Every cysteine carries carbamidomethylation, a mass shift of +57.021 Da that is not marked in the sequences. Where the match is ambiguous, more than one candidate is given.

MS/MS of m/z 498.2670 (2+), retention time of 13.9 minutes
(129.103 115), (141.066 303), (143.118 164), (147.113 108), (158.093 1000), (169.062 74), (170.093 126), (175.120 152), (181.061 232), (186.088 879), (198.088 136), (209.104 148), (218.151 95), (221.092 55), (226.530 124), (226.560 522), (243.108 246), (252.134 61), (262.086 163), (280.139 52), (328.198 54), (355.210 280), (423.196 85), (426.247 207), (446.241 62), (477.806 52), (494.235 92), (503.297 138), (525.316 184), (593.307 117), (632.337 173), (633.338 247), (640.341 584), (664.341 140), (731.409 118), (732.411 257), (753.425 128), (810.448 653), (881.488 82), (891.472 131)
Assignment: NAGIDVAHAK
Chance of being right: 99%
Monoisotopic mass: 994.5196 Da
Mass error: -0.1 ppm
Share of listed intensity explained: 57%
Bonds covered: 9 of 9
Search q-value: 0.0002
Measured neutral mass: 994.519 Da
Order not fixed by the main ion series: none
Peak identities: y1-H2O 129.103; y1 147.113; a2 158.093; b2-NH3 169.062; b2 186.088; int. AH 209.104; y2 218.151; b3 243.108; int. AHA 280.139; y3 355.210; y4 426.247; y5 525.316; y6 640.341; y7 753.425; y8 810.448; y9 881.488

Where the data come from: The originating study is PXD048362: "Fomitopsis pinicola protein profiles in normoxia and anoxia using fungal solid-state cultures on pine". This sample is of Fomitopsis pinicola origin. Proteins were subjected to digestion with trypsin. The measurements were made on Orbitrap Exploris 480.